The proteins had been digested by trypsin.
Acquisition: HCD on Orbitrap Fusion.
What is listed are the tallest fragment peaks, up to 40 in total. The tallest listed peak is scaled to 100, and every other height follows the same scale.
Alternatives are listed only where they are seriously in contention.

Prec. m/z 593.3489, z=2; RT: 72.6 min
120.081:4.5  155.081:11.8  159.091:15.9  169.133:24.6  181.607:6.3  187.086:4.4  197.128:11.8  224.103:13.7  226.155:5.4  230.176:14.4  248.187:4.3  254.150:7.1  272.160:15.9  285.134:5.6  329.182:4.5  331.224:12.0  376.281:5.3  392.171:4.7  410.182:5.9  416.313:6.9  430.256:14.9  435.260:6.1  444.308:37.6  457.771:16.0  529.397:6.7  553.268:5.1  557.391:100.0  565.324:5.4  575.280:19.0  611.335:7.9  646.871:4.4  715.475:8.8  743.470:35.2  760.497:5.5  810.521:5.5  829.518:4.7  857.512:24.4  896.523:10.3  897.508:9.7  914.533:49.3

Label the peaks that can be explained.
272.160 (y3 +PVG), 329.182 (y4 +G), 331.224 (b1 +[+229.1629]-T), 444.308 (b2 +I), 557.391 (b3 +L), 743.470 (b4 +W), 857.512 (b5 +N), 914.533 (b6 +G), 254.150 (y3-H2O), 896.523 (b6-H2O), 897.508 (b6-NH3), 416.313 (a2), 529.397 (a3), 715.475 (a4), 829.518 (a5), 155.081 (internal GP), 169.133 (internal PV-CO), 197.128 (internal PV), 159.091 (immonium W)

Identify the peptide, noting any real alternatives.
1) [+229.1629]-TILWNGPVG: near certain, 99%

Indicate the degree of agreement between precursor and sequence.
The calculated value is m/z 593.3451, and the resulting error is +6.4 ppm.